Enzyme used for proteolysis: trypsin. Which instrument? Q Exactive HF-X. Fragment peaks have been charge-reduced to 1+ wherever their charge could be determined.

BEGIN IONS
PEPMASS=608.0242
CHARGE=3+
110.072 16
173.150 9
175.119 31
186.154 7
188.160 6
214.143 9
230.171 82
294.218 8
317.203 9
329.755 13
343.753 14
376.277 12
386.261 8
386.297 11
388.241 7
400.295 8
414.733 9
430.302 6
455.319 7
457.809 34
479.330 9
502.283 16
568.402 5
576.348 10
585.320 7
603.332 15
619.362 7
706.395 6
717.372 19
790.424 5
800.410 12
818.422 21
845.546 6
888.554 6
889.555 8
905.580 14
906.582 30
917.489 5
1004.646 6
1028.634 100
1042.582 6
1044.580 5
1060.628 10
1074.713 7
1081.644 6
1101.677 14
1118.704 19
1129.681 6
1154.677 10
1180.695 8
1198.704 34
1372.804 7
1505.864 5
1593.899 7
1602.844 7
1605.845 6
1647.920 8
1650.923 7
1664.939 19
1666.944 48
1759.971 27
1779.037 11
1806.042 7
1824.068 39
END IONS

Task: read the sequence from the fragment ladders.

A precursor at m/z 608.0242 with charge 3+ means a neutral mass of 1821.051 Da.

y ions: C-terminus first, starting mass water plus a proton (19.018):
y1 175.119: +156.101 = R
y 905.580: +730.461 = an unresolved gap
y 1004.646: +99.066 = V
y 1505.864: +501.218 = an unresolved gap
Whole peptide (MH+) minus the last y ion: 316.19 = S with the terminal +229.16

Reading the b ions from the N-terminus, with a proton (1.007) as the start:
b1 317.203: +316.196 = S with the terminal +229.16
b2 388.241: +71.038 = A
b3 502.283: +114.042 = N
b4 603.332: +101.049 = T
b5 717.372: +114.040 = N
b6 818.422: +101.050 = T
b7 917.489: +99.067 = V

Partial sequence: [+229.1629]-SANTNTV<730.461>R.

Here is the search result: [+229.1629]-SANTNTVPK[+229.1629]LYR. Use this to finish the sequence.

730.461 = PK[+229.1629]LY (calculated 730.458)
Total: 1821.051 Da calculated, 1821.051 Da from the precursor.

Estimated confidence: 99%
Fragment assignments: [(230.17, "whole tag"), (175.12, "y1"), (818.42, "b6"), (717.37, "b5"), (502.28, "b3"), (603.33, "b4"), (905.58, "y5"), (800.41, "b6-H2O"), (317.20, "b1"), (585.32, "b4-H2O"), (388.24, "b2"), (888.55, "y5-NH3"), (1004.65, "y6"), (790.42, "a6"), (1505.86, "y11"), (917.49, "b7")]